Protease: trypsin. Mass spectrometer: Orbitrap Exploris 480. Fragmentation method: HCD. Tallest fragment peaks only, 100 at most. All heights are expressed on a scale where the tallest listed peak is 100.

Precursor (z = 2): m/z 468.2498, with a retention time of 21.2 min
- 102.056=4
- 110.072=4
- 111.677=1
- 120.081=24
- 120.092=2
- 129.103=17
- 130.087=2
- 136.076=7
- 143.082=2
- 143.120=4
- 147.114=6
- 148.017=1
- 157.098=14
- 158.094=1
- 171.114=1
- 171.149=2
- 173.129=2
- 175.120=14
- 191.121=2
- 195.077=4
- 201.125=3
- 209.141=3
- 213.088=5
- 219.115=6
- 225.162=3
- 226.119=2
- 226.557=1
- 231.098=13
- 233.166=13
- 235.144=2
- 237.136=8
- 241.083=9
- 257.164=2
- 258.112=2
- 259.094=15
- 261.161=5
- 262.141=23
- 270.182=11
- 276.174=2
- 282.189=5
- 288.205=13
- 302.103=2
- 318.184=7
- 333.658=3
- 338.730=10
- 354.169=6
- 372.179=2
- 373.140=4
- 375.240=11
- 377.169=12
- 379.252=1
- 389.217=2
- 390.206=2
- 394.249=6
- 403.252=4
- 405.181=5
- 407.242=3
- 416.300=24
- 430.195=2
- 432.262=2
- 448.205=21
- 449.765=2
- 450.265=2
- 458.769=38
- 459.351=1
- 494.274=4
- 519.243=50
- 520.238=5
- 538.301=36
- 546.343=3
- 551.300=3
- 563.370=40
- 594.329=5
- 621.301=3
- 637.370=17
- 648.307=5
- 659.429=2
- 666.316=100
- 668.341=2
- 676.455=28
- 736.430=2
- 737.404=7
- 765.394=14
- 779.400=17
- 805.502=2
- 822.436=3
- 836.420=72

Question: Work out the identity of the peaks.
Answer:
147.114,y1
262.141,y2
377.169,y3
448.205,y4
519.243,y5
666.316,y6
333.658,y6(2+)
779.400,y7
390.206,y7(2+)
836.420,y8
157.098,b2
270.182,b3
130.087,y1-NH3
430.195,y4-H2O
648.307,y6-H2O
129.103,a2
143.082,int(AA)
143.120,int(GL-CO)
171.114,int(GL)
219.115,int(FA)
233.166,int(LF-CO)
258.112,int(AAD)
261.161,int(LF)
318.184,int(GLF)
373.140,int(AADD)
389.217,int(GLFA)
405.181,int(FAAD)
120.081,immonium F

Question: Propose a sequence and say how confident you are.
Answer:
- VGLFAADDK [99%]
Probable co-eluting peptide: HVGLSGDVVYTVR/3 at m/z 467.92, with y1 175.120, b2 237.136, y3 375.240, b4 407.242, b5 494.274, y4 538.301, b6 551.300, y5 637.370, b8 765.394